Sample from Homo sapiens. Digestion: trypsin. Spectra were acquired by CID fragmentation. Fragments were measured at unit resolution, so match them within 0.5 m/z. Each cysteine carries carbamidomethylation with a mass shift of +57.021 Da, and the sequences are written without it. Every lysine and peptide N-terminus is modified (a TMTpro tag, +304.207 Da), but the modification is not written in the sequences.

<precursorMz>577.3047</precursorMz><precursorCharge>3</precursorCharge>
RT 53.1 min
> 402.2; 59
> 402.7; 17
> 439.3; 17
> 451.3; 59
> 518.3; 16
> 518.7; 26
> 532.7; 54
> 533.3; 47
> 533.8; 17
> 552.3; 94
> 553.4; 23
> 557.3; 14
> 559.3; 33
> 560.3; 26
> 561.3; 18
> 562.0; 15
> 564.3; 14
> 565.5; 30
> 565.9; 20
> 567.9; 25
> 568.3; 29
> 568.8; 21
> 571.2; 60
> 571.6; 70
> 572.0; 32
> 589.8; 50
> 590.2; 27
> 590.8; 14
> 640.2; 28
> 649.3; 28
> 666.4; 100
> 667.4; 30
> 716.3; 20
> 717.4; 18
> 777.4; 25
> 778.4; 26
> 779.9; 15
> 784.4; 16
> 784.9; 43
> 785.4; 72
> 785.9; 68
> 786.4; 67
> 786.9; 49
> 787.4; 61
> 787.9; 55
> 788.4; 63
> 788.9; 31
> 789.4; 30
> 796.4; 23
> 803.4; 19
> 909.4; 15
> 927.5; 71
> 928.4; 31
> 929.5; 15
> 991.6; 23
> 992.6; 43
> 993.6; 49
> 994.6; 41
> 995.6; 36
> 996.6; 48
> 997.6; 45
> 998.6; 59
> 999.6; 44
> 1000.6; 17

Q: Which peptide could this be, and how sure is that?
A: QMMTMHNTK
Estimated confidence: 0.99

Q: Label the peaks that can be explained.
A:
- 666.4: y3
- 552.3: y2
- 927.5: b5
- 571.6: prec-H2O³⁺
- 451.3: y1
- 402.2: y4²⁺
- 532.7: b6²⁺
- 589.8: b7²⁺
- 928.4: b5 isotope
- 640.2: b8²⁺ or y8-H2O²⁺
- 649.3: y8²⁺ or y3-NH3
- 518.7: y6²⁺
- 796.4: b4
- 553.4: y2 isotope
- 803.4: y4
- 564.3: b2

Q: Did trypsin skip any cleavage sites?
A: It has none.

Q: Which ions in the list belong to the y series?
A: y1, y2, y3, y4 and y6.

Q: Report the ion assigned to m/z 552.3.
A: m/z 552.3 corresponds to y2, i.e. the last 2 residues (TK), charge 1+.

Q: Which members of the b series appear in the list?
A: b2, b4, b5, b6 and b7.